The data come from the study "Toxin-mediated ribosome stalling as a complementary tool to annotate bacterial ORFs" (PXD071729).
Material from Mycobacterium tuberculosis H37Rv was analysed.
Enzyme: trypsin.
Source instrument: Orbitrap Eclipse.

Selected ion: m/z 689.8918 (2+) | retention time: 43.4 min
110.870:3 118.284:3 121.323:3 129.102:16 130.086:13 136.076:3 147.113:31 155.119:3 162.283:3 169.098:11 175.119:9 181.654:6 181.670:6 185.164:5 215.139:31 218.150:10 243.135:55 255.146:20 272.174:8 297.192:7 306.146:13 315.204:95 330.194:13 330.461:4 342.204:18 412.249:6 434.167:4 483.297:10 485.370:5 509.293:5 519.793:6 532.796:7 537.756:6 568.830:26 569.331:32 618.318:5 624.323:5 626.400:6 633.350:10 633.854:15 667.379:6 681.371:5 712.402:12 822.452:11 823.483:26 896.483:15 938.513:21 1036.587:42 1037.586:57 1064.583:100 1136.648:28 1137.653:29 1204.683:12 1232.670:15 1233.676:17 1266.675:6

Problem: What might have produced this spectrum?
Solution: {"LEVVDRPSPAPAK": "secure"}

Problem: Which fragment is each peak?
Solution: 129.102 = y1-18; 130.086 = y1-17; 147.113 = y1; 169.098 = internal PA; 215.139 = a2; 218.150 = y2; 243.135 = b2; 297.192 = y3-18; 315.204 = y3; 342.204 = b3; 412.249 = y8^2; 483.297 = y5; 532.796 = b10^2; 568.830 = y11^2; 569.331 = y11^2 13C; 633.350 = y12^2; 633.854 = y12^2 13C; 667.379 = y7; 681.371 = prec-17^2; 712.402 = b6; 823.483 = y8; 896.483 = b8; 938.513 = y9; 1036.587 = a10; 1037.586 = y10; 1064.583 = b10; 1136.648 = y11; 1137.653 = y11 13C; 1204.683 = a12; 1232.670 = b12; 1233.676 = b12 13C

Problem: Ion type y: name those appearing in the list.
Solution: y1, y2, y3, y5, y7, y8, y9, y10, y11 and y12.

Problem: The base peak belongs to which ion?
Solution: Assignment for m/z 1064.583: b10, i.e. the first 10 residues (LEVVDRPSPA), charge 1+.